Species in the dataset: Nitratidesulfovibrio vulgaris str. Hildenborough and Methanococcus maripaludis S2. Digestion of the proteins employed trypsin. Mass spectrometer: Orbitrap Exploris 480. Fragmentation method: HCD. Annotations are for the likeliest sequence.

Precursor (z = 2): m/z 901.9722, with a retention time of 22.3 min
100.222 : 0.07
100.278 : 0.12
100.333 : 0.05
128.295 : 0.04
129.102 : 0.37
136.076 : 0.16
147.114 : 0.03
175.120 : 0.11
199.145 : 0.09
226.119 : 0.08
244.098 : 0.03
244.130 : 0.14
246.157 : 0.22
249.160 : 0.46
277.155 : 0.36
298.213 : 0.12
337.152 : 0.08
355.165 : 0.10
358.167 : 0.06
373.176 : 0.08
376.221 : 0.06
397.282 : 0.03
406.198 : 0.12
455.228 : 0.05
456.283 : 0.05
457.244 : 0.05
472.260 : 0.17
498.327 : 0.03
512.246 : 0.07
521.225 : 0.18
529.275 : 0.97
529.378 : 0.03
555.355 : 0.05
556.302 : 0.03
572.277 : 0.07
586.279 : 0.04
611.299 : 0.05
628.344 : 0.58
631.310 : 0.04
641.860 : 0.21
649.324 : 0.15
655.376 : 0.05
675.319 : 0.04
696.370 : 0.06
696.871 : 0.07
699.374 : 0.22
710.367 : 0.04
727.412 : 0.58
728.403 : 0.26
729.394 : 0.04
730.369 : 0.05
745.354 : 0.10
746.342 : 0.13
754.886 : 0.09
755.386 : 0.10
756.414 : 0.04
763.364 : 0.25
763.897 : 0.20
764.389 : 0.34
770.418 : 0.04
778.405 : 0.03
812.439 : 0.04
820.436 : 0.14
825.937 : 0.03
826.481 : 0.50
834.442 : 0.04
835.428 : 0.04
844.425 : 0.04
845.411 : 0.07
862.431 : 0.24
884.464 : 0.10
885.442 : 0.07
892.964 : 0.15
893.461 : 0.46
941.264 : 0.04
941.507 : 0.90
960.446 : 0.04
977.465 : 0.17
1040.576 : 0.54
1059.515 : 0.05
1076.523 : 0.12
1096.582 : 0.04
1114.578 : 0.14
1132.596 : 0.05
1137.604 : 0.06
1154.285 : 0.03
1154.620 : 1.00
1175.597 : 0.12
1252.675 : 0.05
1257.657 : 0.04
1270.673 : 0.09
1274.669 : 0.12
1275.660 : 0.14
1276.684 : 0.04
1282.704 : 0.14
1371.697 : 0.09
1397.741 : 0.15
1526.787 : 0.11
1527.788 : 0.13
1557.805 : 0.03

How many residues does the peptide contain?
16 residues long.

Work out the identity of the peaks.
136.08 = Y immonium | 175.12 = y1 | 199.15 = int(VV) | 244.13 = int(DK) | 246.16 = y2 | 249.16 = a2 | 277.16 = b2 | 298.21 = int(VVV) | 355.17 = int(GPEA) | 373.18 = int(EDK) | 406.20 = b3 | 455.23 = y4-NH3 | 457.24 = int(DKNV) | 512.25 = y5-NH3 | 521.23 = b4 | 529.28 = y5 | 628.34 = y6 | 631.31 = b5-H2O | 641.86 = y12^2 | 649.32 = b5 | 699.37 = y13^2 | 727.41 = y7 | 745.35 = b6-H2O | 746.34 = b6-NH3 | 754.89 = y14-H2O^2 | 755.39 = y14-NH3^2 | 763.36 = b6 | 763.90 = y14^2 | 820.44 = y15^2 | 826.48 = y8 | 834.44 = a7 | 844.43 = b7-H2O | 845.41 = b7-NH3 | 862.43 = b7 | 892.96 = parent-H2O^2 | 893.46 = parent-NH3^2 | 941.51 = y9 | 977.47 = b8 | 1040.58 = y10 | 1076.52 = b9 | 1154.62 = y11 | 1175.60 = b10 | 1274.67 = b11 | 1282.70 = y12 | 1397.74 = y13 | 1526.79 = y14 | 1527.79 = y14 M+1

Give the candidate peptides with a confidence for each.
YLEDKNVDVVVGPEAR 99%

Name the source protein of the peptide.
Adenine phosphoribosyltransferase (apt2, Q6LZG8, Methanococcus maripaludis), residues 43 to 58.

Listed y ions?
y1, y2, y5, y6, y7, y8, y9, y10, y11, y12, y13, y14 and y15.